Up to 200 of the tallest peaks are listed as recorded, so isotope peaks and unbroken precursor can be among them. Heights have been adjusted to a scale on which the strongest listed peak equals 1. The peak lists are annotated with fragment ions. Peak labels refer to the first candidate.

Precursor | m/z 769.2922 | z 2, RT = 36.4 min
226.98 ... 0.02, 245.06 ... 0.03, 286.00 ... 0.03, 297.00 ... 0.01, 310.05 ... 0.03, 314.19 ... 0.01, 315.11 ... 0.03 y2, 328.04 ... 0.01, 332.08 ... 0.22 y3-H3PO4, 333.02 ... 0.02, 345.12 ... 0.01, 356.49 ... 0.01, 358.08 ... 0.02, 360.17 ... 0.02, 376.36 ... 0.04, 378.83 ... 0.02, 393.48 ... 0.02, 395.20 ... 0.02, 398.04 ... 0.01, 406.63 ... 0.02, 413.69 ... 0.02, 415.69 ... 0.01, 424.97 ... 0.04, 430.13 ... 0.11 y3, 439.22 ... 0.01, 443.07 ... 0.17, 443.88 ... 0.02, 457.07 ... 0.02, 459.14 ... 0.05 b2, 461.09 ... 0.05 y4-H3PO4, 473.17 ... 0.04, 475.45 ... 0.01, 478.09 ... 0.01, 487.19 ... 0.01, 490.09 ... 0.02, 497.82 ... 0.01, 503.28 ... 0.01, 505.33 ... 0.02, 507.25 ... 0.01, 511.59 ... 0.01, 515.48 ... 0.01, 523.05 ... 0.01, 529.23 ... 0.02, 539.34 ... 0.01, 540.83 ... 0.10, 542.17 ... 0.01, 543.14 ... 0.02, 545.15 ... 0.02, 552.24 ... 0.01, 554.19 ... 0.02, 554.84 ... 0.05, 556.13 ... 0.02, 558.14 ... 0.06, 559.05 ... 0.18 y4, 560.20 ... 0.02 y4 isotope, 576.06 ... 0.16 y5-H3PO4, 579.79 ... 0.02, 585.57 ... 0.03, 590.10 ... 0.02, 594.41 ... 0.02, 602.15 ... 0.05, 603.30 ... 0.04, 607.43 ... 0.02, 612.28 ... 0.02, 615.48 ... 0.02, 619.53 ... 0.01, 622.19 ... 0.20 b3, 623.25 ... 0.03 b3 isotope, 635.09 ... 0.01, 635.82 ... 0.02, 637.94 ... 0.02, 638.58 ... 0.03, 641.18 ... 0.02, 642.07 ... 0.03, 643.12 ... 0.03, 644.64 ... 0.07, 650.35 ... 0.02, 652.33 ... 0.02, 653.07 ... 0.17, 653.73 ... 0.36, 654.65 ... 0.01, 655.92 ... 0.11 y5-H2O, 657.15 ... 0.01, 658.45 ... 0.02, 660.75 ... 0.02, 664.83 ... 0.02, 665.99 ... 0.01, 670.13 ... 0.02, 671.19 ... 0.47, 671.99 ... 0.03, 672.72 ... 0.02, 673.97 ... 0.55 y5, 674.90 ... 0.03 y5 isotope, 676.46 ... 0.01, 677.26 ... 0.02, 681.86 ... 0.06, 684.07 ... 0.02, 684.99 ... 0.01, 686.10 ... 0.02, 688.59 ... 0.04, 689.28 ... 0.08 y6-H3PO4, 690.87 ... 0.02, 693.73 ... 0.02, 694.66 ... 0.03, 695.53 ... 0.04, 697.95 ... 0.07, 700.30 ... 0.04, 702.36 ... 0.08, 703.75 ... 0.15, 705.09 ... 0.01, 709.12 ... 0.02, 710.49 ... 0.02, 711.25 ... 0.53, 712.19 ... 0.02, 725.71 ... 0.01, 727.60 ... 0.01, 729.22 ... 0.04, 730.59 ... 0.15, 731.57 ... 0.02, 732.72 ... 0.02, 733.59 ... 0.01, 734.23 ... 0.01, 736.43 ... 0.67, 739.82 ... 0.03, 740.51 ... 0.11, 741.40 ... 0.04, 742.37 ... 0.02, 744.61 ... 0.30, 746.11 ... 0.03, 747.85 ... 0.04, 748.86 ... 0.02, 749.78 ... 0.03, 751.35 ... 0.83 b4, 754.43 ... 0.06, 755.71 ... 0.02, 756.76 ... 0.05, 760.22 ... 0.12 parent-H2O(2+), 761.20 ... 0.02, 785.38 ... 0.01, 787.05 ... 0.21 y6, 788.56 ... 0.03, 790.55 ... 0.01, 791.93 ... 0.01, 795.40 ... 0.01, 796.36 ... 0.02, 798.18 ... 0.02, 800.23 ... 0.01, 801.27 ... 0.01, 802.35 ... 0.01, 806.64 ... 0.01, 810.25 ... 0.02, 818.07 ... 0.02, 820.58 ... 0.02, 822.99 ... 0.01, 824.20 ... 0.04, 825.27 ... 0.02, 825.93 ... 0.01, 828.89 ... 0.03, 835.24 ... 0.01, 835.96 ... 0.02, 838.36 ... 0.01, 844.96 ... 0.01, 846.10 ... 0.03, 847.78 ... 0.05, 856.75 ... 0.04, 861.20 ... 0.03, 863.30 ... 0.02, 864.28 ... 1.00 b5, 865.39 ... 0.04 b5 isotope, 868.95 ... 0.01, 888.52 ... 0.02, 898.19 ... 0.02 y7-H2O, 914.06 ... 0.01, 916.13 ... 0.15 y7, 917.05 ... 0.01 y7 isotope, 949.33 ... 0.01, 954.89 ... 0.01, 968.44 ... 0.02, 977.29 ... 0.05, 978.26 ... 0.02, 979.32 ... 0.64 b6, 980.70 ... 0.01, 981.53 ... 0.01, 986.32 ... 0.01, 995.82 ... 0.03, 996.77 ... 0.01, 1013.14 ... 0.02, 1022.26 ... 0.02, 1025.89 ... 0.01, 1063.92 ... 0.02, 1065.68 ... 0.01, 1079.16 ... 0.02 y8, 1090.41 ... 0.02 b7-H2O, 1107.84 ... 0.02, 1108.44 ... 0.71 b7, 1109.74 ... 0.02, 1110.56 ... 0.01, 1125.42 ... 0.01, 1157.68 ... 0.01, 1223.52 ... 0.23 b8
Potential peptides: {"(+229.16)-DNYELDEDT(+79.97)D": 0.99}
PTMs: a TMT 6/10/11-plex tag on the N-terminus and phosphorylation on T9 | Chemical formula: C57[13C]4H90N12[15N]O31P | Calculated monoisotopic mass: 1536.5708 Da | Precursor error: -0.6 ppm | Intensity explained: 46% | Backbone bonds with an ion: 7 of 9 | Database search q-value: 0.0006 | Protein match: Zinc finger MYM-type protein 2 (ZMYM2, Q9UBW7) | Location: 1368-1377 | Species: Homo sapiens | Observed mass: 1536.570 Da | Stretches of unproven order: D1-N2, T9-D10

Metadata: The sample derives from Homo sapiens. Conditions of this sample: strain: HEK293T; material: cells; extract: phosphopeptide enrichment (Fe-NTA); fraction: 1. Protein cleavage by trypsin. Note that the data were acquired on Orbitrap Fusion Lumos with CID fragmentation. Fragment m/z values are accurate only to about 0.5.